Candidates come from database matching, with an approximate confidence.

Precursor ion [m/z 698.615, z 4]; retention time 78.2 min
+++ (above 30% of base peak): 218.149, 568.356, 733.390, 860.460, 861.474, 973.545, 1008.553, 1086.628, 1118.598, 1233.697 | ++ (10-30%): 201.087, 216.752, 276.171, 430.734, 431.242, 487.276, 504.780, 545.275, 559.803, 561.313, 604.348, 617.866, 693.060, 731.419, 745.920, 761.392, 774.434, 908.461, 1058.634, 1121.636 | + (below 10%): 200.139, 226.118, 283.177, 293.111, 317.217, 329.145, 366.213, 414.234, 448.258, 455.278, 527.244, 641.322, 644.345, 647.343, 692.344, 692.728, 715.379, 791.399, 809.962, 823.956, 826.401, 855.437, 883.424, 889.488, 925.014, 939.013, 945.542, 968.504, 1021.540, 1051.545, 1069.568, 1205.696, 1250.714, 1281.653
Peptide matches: {"AEQLDGLQRGDLLTYPLFGENKWK": "high"}
PTMs: none | Molecular formula: C127H195N33O38 | Theoretical neutral mass: 2790.4341 Da | Bond coverage: 7 of 23 | Protein match: 3'-5' exoribonuclease HELZ2 (Helz2, E9QAM5) | Protein positions: 252-275 | Measured neutral mass: 2790.431 Da
Annotated peaks: b2 = 201.087, b3 = 329.145, y9(2+) = 559.803, y6 = 761.392, y7 = 908.461, y8 = 1021.540, y9 = 1118.598, y10 = 1281.653
Apparently also in the isolation window: NRIAIYELLFKEGVMVAK, 3+, precursor 698.73. Ions: y2 = 218.149, y3 = 317.217, y4 = 448.258, b5 = 568.356, y6 = 604.348, b6 = 731.419, y7 = 733.390, b7 = 860.460, b8 = 973.545, y9 = 1008.553, b9 = 1086.628, y10 = 1121.636, b10 = 1233.697

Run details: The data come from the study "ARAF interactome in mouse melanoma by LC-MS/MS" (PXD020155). Organism: Mus musculus. Experimental condition: strain: NRAS-mutated mouse melanoma cells; material: cultured melanoma cells; medium: HAM F-12 with 10% fetal bovine serum; extract: anti-ARAF immunoprecipitation, on-bead tryptic digest. The protease here was trypsin. How were the spectra acquired? On Q Exactive HF-X, using HCD.